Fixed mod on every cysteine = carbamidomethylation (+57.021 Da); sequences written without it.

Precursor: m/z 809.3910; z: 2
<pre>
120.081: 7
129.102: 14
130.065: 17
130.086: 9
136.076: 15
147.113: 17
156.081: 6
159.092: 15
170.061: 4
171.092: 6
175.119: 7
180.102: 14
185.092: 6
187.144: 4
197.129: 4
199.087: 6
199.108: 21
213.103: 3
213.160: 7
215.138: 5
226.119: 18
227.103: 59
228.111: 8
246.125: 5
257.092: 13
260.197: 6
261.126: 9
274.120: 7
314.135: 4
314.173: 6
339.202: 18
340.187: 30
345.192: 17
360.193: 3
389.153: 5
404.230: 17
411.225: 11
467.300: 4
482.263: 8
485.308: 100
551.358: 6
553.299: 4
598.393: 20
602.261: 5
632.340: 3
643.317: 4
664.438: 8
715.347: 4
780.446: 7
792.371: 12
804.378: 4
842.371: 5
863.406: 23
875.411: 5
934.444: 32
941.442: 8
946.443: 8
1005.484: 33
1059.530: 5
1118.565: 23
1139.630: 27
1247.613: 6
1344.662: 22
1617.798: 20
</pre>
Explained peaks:
  404.23 y3 +WKA
  632.34 y5 +EV
  792.37 y6 +C
  863.41 y7 +A
  934.44 y8 +A
  1005.48 y9 +A
  1118.57 y10 +L
  1247.61 y11 +E
  1344.66 y12 +P
  274.12 b2 +WS
  246.13 a2
  314.14 internal SPE
  314.17 internal ELA
  340.19 internal PEL
  411.23 internal PELA
  482.26 internal PELAA
  553.30 internal PELAAA
  159.09 Imm-W
Match: WSPELAAACEVWKA [99%]
Formula: C74H108N18O21S
Calculated mass: 1616.7657 Da
Precursor error: +1.1 ppm
Matched intensity: 32%
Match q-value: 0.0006
Neutral mass: 1616.767 Da
Residues the ladder does not order: W1-S2, E10-V11, W12-A14

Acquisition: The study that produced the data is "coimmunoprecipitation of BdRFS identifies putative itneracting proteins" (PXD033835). Taxon: Brachypodium distachyon. Conditions of this sample: material: leaf; health: healthy; extract: co-immunoprecipitation eluate, in-gel trypsin digest. The proteins underwent trypsin digestion. Spectra were acquired on Q Exactive HF. Multiply charged fragments may be listed at their singly charged m/z, since the data were charge-deconvoluted.